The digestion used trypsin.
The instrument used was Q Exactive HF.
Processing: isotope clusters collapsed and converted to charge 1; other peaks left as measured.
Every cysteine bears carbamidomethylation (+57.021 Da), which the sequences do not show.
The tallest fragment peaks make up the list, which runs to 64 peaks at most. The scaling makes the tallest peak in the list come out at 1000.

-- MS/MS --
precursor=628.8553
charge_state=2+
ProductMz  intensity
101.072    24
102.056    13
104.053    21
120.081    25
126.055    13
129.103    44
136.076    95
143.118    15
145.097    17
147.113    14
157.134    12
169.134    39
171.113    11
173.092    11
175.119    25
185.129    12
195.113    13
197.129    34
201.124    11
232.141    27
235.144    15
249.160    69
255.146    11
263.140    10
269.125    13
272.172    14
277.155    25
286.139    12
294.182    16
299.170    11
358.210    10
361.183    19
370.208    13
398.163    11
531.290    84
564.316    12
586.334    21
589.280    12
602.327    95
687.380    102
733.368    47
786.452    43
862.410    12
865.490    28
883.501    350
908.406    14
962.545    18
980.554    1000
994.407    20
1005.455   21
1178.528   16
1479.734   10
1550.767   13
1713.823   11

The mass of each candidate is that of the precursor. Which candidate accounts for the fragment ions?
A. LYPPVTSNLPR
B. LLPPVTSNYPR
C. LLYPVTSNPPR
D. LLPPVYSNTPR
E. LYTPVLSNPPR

A, which is LYPPVTSNLPR.

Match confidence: almost certain
Ion assignments: 136.076 (immonium Y), 169.134 (PV-28 internal), 175.119 (y(1)), 195.113 (PP internal), 197.129 (PV internal), 201.124 (VT internal), 249.160 (a(2)), 255.146 (y(2)-17), 272.172 (y(2)), 277.155 (b(2)), 294.182 (PPV internal), 586.334 (y(5)), 687.380 (y(6)), 786.452 (y(7)), 865.490 (y(8)-18), 883.501 (y(8)), 962.545 (y(9)-18), 980.554 (y(9))